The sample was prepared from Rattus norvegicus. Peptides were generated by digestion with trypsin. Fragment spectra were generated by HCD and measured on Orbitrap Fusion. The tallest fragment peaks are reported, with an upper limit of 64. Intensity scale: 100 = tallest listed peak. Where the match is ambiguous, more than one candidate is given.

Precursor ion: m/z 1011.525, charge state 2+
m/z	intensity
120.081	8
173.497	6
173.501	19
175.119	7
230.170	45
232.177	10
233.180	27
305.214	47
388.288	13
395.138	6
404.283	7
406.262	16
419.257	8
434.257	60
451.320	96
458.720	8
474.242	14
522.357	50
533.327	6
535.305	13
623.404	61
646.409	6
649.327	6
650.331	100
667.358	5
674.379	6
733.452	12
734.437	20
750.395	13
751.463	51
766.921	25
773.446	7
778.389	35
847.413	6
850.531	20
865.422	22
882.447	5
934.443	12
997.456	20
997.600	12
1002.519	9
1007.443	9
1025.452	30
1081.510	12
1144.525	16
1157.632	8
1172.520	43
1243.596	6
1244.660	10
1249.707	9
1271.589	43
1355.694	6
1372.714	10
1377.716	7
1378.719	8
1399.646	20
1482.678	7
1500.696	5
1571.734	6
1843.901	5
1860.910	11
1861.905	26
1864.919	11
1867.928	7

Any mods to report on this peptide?
Yes. On the peptide: a TMTpro tag on the N-terminus, carbamidomethylation on C6 and a TMTpro tag on K12.

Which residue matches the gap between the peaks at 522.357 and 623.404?
The gap comes to 101.047. The residue that fits is threonine (T), residue mass 101.048.

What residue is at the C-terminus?
K (lysine).

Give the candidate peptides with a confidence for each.
(tmtpro)-ETDQSC(cam)FVQTAK(tmtpro)
Confidence in the match: 99%
Close rivals: none

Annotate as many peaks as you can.
120.08 = immonium F | 305.21 = intact tag | 395.14 = SC(cam)F internal | 406.26 = a1+ | 434.26 = b1+ | 451.32 = y1+ | 522.36 = y2+ | 535.31 = b2+ | 623.40 = y3+ | 650.33 = b3+ | 733.45 = y4-H2O+ | 734.44 = y4-NH3+ | 750.40 = a4+ | 751.46 = y4+ | 778.39 = b4+ | 847.41 = b5-H2O+ | 850.53 = y5+ | 865.42 = b5+ | 997.46 = a6+ | 997.60 = y6+ | 1002.52 = precursor-H2O++ | 1007.44 = b6-H2O+ | 1025.45 = b6+ | 1144.53 = a7+ | 1157.63 = y7+ | 1172.52 = b7+ | 1243.60 = a8+ | 1244.66 = y8+ | 1271.59 = b8+ | 1355.69 = y9-NH3+ | 1372.71 = y9+ | 1399.65 = b9+ | 1482.68 = b10-H2O+ | 1500.70 = b10+ | 1571.73 = b11+

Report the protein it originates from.
RING-type E3 ubiquitin transferase (Trim36, F1LY63), residues 358 to 369.